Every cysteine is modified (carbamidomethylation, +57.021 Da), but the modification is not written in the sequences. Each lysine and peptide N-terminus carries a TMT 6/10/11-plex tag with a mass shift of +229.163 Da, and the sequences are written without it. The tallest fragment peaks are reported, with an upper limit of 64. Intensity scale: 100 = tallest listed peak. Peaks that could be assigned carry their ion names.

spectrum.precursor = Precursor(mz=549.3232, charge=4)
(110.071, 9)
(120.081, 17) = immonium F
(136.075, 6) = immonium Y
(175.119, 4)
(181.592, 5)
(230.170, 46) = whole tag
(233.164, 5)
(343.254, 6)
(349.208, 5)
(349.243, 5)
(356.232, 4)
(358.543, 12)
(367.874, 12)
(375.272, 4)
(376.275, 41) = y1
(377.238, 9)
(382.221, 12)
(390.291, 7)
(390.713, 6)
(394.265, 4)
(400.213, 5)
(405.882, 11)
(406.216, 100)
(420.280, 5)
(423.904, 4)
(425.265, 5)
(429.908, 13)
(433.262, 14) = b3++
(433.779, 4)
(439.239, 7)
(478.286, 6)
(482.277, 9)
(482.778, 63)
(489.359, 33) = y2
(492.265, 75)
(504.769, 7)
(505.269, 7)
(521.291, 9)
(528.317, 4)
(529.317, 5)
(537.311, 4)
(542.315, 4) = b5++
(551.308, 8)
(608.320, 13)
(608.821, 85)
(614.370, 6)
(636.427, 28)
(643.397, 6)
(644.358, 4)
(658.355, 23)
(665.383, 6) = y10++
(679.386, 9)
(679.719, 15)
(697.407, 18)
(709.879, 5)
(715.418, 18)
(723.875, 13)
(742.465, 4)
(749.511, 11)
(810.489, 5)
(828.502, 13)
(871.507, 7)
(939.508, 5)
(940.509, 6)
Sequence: KYDAFLASESLIK + a sodium ion in place of a proton (+21.982 Da) (site open)
Conf.: 0.25
Alternatives: another sequence or form (confidence 0.75)

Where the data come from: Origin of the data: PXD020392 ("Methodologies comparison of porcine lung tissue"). Organism(s): Sus scrofa domesticus. Protein digestion was performed with trypsin. Fragmentation was carried out by HCD, with Orbitrap Fusion Lumos as the instrument.